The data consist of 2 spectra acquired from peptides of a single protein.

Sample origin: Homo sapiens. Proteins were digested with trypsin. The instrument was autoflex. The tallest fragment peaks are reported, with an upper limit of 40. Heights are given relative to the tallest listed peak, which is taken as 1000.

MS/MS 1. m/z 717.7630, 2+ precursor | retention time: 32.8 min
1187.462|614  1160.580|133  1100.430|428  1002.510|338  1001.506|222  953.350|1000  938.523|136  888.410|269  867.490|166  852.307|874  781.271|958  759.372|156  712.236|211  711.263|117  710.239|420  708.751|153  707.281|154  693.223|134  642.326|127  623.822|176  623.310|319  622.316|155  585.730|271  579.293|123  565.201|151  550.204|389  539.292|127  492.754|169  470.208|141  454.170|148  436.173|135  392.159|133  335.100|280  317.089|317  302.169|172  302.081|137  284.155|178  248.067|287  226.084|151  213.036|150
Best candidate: SC(cam)SFTAAC(cam)C(cam)SHF
Certainty: very strong, 99%
Ions assigned: y4+ 550.204 | y5+ 710.239 | y6+ 781.271 | y7+ 852.307 | y8+ 953.350 | y9+ 1100.430 | y10+ 1187.462 | b2+ 248.067 | b3+ 335.100 | b3-H2O+ 317.089 | b5-H2O+ 565.201 | b7-H2O+ 707.281 | prec-H2O++ 708.751

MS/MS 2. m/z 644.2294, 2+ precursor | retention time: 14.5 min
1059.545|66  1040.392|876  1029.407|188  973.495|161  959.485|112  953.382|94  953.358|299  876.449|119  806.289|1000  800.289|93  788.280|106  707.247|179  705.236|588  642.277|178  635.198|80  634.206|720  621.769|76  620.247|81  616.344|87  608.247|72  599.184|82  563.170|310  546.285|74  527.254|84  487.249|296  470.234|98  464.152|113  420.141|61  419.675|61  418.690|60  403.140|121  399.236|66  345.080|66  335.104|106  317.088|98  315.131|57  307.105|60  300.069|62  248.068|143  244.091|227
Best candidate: SC(cam)SFTAAC(cam)C(cam)SH
Certainty: very strong, 99%
Ions assigned: y3+ 403.140 | y4+ 563.170 | y5+ 634.206 | y6+ 705.236 | y7+ 806.289 | y8+ 953.358 | y9+ 1040.392 | b2+ 248.068 | b3+ 335.104 | y7-H2O+ 788.280 | b3-H2O+ 317.088 | b4-H2O+ 464.152 | a3+ 307.105

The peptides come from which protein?
Ribonuclease inhibitor (RNH1, P13489).

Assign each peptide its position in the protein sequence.
SCSFTAACCSH (322-332), SCSFTAACCSHF (322-333).

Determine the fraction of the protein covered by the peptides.
12 out of 461 residues (3%).